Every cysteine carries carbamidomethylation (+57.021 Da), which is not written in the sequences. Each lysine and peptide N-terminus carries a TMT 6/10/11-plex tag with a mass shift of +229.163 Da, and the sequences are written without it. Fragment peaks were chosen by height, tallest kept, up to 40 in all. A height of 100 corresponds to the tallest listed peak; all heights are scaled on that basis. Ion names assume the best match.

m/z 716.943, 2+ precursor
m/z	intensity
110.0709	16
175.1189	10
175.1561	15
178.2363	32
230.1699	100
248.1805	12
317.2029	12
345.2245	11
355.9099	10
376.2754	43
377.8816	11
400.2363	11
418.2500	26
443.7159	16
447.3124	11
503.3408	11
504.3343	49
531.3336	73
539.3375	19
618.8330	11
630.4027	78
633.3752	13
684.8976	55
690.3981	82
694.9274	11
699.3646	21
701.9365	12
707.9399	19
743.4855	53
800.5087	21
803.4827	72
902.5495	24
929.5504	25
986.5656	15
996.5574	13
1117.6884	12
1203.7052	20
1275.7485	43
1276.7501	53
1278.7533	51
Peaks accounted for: y_1 +K = 376.2754, y_2 +A = 447.3124, y_3 +G = 504.3343, y_4 +E = 633.3752, y_5 +G = 690.3981, y_6 +L = 803.4827, y_7 +V = 902.5495, b_1 +S = 317.2029, b_2 +T = 418.2500, b_3 +L = 531.3336, b_4 +V = 630.4027, b_5 +L = 743.4855, b_6 +G = 800.5087, b_7 +E = 929.5504, b_8 +G = 986.5656, b_2-H2O = 400.2363, a_3 = 503.3408, precursor-H2O++ = 707.9399, whole tag = 230.1699
Best hit: STLVLGEGAK (confidence 99%)
Molecular formula: C58[13C]8H115N13[15N]2O19
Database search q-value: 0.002
Protein: Protein AMBP (AMBP, E1CJT2)
Protein positions: 66-75
Protein's organism: Felis catus
Neutral mass: 1431.871 Da
Cleavage: one end was not made by the enzyme
Residues whose order the peaks leave open: none

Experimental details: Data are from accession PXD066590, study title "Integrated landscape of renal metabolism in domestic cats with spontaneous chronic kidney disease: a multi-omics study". The sample was taken from Felis catus. Recorded for this sample: material: kidney medulla. The protease used was trypsin. For these measurements the instrument was Orbitrap Fusion Lumos.